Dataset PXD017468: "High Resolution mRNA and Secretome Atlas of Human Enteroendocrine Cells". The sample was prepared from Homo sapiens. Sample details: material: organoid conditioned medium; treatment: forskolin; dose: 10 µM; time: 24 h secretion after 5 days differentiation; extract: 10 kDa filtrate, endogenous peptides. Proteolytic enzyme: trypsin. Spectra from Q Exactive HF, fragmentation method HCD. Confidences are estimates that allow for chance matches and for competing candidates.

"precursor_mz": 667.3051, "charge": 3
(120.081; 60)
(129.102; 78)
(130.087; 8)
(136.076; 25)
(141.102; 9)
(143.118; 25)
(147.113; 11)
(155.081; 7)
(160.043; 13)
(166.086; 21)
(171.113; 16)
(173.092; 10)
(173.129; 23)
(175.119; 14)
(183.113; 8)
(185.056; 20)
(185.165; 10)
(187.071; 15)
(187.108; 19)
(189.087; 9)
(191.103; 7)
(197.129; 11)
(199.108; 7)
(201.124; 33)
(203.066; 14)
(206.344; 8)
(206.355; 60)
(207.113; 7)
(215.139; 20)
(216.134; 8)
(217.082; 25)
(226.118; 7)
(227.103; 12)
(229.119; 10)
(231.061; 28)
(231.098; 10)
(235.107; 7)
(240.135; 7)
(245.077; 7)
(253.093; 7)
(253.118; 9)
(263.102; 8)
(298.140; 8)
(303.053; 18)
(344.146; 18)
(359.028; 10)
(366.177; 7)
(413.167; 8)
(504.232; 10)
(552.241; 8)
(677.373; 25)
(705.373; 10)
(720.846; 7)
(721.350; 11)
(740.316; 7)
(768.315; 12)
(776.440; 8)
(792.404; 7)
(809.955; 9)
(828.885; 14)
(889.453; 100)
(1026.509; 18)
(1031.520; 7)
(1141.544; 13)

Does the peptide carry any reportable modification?
No, none to report.

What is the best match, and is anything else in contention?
{"DDISEADLDHPDLFQNR": "99%"}

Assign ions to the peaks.
889.453 y_7; 120.081 immonium F; 231.061 b_2; 677.373 y_5; 1026.509 y_8; 344.146 b_3; 203.066 a_2; 828.885 y_14++; 175.119 y_1; 1141.544 y_9; 721.350 y_12++ 13C; 413.167 b_4-H2O; 720.846 y_12++; 366.177 internal LDH; 792.404 y_6